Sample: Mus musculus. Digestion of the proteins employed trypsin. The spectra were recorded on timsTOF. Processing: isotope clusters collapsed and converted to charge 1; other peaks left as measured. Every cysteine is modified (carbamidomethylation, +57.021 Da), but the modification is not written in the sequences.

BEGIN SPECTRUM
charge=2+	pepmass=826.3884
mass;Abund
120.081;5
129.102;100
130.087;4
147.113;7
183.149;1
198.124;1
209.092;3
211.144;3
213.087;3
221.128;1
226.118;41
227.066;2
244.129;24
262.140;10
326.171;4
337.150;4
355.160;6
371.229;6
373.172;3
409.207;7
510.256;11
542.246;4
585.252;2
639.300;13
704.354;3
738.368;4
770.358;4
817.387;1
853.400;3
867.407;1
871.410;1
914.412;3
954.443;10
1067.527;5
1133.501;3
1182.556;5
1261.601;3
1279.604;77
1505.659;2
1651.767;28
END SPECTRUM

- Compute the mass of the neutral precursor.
  1650.762 Da. Working: subtract the proton mass 1.00728 from the m/z, then multiply by 2.

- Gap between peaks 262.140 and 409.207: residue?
  Spacing 147.067 -> phenylalanine (F), residue mass 147.068.

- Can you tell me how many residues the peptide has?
  It has 14 residues.

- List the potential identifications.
  * (ac)-SDKPDLSEVETFDK, high

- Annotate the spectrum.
  120.081 -> immonium F | 129.102 -> y1-H2O | 130.087 -> y1-NH3 | 147.113 -> y1 | 213.087 -> int. PD | 227.066 -> b2-H2O | 244.129 -> y2-H2O | 262.140 -> y2 | 326.171 -> int. PDL | 355.160 -> b3-H2O | 373.172 -> b3 | 409.207 -> y3 | 510.256 -> y4 | 542.246 -> int. PDLSE | 585.252 -> b5 | 639.300 -> y5 | 704.354 -> y12²⁺ | 738.368 -> y6 | 817.387 -> parent-H2O²⁺ | 867.407 -> y7 | 914.412 -> b8 | 954.443 -> y8 | 1067.527 -> y9 | 1182.556 -> y10 | 1261.601 -> y11-H2O | 1279.604 -> y11 | 1505.659 -> b13 | 1651.767 -> parent